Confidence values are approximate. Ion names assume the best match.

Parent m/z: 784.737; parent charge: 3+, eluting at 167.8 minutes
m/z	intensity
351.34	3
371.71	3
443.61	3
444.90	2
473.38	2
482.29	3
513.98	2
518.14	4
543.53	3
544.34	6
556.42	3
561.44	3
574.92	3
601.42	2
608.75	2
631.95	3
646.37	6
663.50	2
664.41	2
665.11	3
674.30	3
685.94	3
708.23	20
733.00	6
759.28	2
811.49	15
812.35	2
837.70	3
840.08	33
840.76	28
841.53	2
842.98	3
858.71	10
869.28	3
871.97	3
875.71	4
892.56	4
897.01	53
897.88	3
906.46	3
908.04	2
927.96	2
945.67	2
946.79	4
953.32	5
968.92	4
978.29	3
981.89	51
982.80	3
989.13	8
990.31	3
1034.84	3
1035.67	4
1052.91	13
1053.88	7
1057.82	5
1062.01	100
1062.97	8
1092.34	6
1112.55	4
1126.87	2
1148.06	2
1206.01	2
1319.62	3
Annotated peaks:
663.50 y5
906.46 y7
631.95 y10(2+)
811.49 y13(2+)
840.08 y14(2+)
953.32 y16(2+)
981.89 y17(2+)
1062.01 y18(2+)
708.23 y18(3+)
674.30 b6
482.29 y4-H2O
1052.91 y18-H2O(2+) or y18-NH3(2+)
Match: TEC[+57.0215]GLLGFVLDLKQDYEPVR
Reliability: very high
Modifications: carbamidomethylation on C3 | Elemental formula: C105H166N26O33S | Cleavages seen: 8 of 19 | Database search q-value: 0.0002 | Protein match: Calcium-transporting ATPase (ATP2B2, A0AAA9TEJ1)

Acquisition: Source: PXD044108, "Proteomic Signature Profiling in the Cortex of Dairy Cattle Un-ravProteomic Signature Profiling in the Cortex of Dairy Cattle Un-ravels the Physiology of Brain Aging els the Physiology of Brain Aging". Sample species: Bos taurus. SDS lysis, sonication, trypsin digestion on S-Trap filters; nanoUPLC C18 column, 201 min gradient, LTQ Orbitrap XL, DDA with CID top 10; label-free quantification. Sample details: material: brain cortex; health: healthy; treatment: adult (7-12 years). The digest was prepared with trypsin. Fragmented by CID. Low-resolution MS/MS; allow 0.5 m/z on fragment masses.